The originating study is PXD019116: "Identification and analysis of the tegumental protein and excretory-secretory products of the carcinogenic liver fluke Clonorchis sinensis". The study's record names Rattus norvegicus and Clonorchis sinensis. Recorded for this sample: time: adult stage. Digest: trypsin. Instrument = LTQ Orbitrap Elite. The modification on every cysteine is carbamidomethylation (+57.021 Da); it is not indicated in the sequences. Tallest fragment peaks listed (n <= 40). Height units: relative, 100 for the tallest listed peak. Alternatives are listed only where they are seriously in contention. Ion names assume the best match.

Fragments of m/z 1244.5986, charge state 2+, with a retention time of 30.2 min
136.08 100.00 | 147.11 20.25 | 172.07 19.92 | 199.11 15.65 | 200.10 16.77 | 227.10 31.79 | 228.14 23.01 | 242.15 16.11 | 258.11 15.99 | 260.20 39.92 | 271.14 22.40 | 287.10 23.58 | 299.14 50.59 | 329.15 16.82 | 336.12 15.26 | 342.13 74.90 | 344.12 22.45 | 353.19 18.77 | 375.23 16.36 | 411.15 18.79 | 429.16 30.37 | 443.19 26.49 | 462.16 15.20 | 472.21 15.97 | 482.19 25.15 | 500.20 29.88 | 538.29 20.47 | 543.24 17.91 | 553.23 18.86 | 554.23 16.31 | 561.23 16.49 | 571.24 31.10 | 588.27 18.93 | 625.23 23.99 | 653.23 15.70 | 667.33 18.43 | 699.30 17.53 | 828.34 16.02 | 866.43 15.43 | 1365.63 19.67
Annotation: {"y1 +K": 147.11, "y2 +L": 260.20, "y3 +D": 375.23, "y4 +Y": 538.29, "y5 +E": 667.33, "y7 +AQ": 866.43, "y12": 1365.63, "b6-NH3": 653.23, "a2": 299.14, "GNV internal": 271.14, "DGN internal": 287.10, "AQE internal": 329.15, "YGD internal": 336.12, "PED internal": 342.13, "GDGN internal": 344.12, "PEDS internal": 429.16, "PEDSA internal": 500.20, "PEDSAA internal": 571.24, "immonium Y": 136.08}
Ranking: {"YYGDGNVQIIPEDSAAQEYDLK": "strong, 90%"}
Elemental formula: C110H162N26O40 | Mass error: +15.5 ppm | Measured neutral mass: 2487.183 Da | Order not fixed by the main ion series: Y1-I10, P11-A15, A16-Q17